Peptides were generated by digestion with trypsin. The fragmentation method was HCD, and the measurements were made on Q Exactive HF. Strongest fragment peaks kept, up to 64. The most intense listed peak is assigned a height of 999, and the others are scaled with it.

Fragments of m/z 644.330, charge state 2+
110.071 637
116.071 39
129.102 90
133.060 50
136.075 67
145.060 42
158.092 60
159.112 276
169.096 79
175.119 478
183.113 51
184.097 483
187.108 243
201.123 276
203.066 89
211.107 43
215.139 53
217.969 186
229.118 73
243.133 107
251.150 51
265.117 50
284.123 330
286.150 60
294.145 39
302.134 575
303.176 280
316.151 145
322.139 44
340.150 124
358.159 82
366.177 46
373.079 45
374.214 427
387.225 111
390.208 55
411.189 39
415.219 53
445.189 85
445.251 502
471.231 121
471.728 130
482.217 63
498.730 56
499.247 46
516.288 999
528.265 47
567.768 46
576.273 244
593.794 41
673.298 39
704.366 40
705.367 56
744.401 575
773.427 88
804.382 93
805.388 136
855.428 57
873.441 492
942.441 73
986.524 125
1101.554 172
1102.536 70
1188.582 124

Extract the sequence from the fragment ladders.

Converting the precursor at m/z 644.330 (2+) to neutral mass gives 1286.645 Da.

With water plus a proton (19.018) as the starting point, the y ladder from the C-terminus reads:
y1 175.119: +156.101 = R
y2 303.176: +128.057 = Q
y3 374.214: +71.038 = A
y4 445.251: +71.037 = A
y5 516.288: +71.037 = A
y? 744.401: +228.113 = a gap, perhaps D + L/I, or E + V, or M + P
y? 873.441: +129.040 = E
y? 986.524: +113.083 = L/I
y? 1101.554: +115.030 = D
y? 1188.582: +87.028 = S
Spacing between the final y ion and MH+: 99.07 = V

Start at 1.007 (a proton) and follow the b series from the N-terminus:
b2 187.108: +186.101 = a gap, perhaps S + V
b3 302.134: +115.026 = D
b4 415.219: +113.085 = L/I

Partial sequence: VSDLE<228.113>AAAQR. Mass does not tell L from I, so L stands for either.

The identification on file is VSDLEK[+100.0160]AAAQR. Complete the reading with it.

K[+100.0160] weighs 228.111, for the gap of 228.113.
The whole peptide comes to 1286.647 Da, against 1286.645 measured.

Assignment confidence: almost certain, 99%
Ions assigned: 158.092 -> y1-NH3, 159.112 -> a2, 169.096 -> b2-H2O, 175.119 -> y1, 187.108 -> b2, 201.123 -> internal DL-CO, 203.066 -> internal SD, 215.139 -> internal LE-CO, 229.118 -> internal DL, 243.133 -> internal LE, 284.123 -> b3-H2O, 286.150 -> y2-NH3, 302.134 -> b3, 303.176 -> y2, 316.151 -> internal SDL, 340.150 -> internal EK[+100.0160]-H2O, 358.159 -> internal EK[+100.0160], 374.214 -> y3, 387.225 -> a4, 415.219 -> b4, 445.189 -> internal SDLE, 445.251 -> y4, 516.288 -> y5, 744.401 -> y6, 855.428 -> y7-H2O, 873.441 -> y7, 986.524 -> y8, 1101.554 -> y9, 1188.582 -> y10